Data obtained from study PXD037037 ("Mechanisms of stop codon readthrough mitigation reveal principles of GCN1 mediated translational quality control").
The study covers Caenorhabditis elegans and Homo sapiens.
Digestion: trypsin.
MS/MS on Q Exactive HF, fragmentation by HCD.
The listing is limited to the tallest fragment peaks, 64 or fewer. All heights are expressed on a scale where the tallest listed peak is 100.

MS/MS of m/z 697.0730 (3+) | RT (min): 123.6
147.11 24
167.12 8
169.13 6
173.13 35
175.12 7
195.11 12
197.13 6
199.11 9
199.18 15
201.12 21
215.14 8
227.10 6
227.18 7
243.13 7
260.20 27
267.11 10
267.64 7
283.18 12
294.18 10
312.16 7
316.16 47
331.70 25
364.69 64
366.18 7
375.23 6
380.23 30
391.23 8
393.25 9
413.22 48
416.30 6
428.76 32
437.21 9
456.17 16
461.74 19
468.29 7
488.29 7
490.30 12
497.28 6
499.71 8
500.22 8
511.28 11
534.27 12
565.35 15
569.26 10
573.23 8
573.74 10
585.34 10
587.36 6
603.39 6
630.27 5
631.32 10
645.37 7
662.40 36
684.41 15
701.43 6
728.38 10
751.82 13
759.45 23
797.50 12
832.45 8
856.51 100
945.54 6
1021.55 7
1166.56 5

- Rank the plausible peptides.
  EHVAPPPPPVVIPPPPPPVR
Reliability: 98%

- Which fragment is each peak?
  175.12 y(1); 468.29 y(4); 565.35 y(5); 283.18 y(5)²⁺; 662.40 y(6); 331.70 y(6)²⁺; 759.45 y(7); 380.23 y(7)²⁺; 856.51 y(8); 428.76 y(8)²⁺; 267.11 b(2); 366.18 b(3); 437.21 b(4); 534.27 b(5); 267.64 b(5)²⁺; 631.32 b(6); 316.16 b(6)²⁺; 728.38 b(7); 364.69 b(7)²⁺; 413.22 b(8)²⁺; 461.74 b(9)²⁺; 1021.55 b(10); 511.28 b(10)²⁺; 645.37 y(6)-NH3; 167.12 internal PP-CO; 169.13 internal PV-CO; 195.11 internal PP; 197.13 internal PV; 294.18 internal PPV; 391.23 internal PPPV; 393.25 internal PPVV; 490.30 internal PPPVV; 585.34 internal PPPPPV; 587.36 internal PPPPVV